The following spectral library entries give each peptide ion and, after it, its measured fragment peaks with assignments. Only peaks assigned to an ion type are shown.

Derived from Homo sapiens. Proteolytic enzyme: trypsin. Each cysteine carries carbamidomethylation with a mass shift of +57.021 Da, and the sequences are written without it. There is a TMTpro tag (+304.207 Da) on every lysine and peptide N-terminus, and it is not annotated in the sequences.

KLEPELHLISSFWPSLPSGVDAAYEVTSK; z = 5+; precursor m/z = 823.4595
159.091;208 [W immonium]
293.112;117 [int. YE]
305.214;133 [tag ion]
341.181;108 [int. PSGV]
451.319;940 [y1]
456.208;270 [int. PSGVD]
485.964;208 [b7^3]
486.299;268 [b7^3 M+1]
490.323;127 [b3^2]
523.660;405 [b8^3]
527.245;196 [int. PSGVDA]
538.351;642 [y2]
561.354;187 [b9^3]
561.689;266 [b9^3 M+1]
590.365;144 [b10^3]
603.372;200 [b5^2]
639.399;999 [y3]
659.916;409 [b6^2]
728.443;247 [b7^2]
738.467;351 [y4]
762.775;92 [b14^3]
784.986;184 [b8^2]
785.486;249 [b8^2 M+1]
841.530;106 [b9^2]
842.026;123 [b9^2 M+1]
867.510;186 [y5]
885.041;124 [b10^2]
919.554;191 [b11-H2O^2]
993.091;322 [b12-H2O^2]
1030.569;127 [y6]
1095.134;113 [b13^2]
1095.633;174 [b13^2 M+1]
Conf.: 0.99